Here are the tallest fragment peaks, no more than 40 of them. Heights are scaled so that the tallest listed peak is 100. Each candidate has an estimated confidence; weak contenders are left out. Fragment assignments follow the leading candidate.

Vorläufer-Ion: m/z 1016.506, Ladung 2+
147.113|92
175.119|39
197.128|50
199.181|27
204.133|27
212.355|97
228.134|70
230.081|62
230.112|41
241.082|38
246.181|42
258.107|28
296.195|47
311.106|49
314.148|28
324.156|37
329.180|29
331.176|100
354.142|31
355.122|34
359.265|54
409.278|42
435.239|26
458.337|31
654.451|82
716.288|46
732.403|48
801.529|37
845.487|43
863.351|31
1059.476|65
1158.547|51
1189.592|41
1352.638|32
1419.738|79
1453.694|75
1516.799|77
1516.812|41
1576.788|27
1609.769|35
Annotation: y1 (147.113); y2 (246.181); y3 (359.265); y4 (458.337); y6 (654.451); y7 (801.529); y12 (1419.738); y13 (1516.799); b2 (258.107); b2-NH3 (241.082); b3-H2O (354.142); b3-NH3 (355.122); a2 (230.112); int(PVV) (296.195); int(PPE) (324.156); int(PVVI) (409.278); int(PPENYD) (716.288)
Best match: QENSGPPENYDFPVVIVK, 0.99
Modifications: none
Elemental formula: C92H138N22O30
Bond coverage: 9 of 17
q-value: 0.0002
Protein: Transcription intermediary factor 1-alpha (TRIM24, O15164)
Position in protein: 724-741
Organism: Homo sapiens
Measured neutral mass: 2030.997 Da

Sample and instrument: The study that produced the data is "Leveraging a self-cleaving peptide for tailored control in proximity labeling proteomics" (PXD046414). Taxonomy: Homo sapiens. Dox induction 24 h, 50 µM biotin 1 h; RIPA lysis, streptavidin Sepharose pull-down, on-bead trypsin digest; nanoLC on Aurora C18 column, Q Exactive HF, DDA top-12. The sample: material: cells; extract: streptavidin pull-down of biotinylated proteins. The digesting enzyme was trypsin. Tandem mass spectra were obtained on Q Exactive HF. Note that fragments of known charge are reported as if singly charged.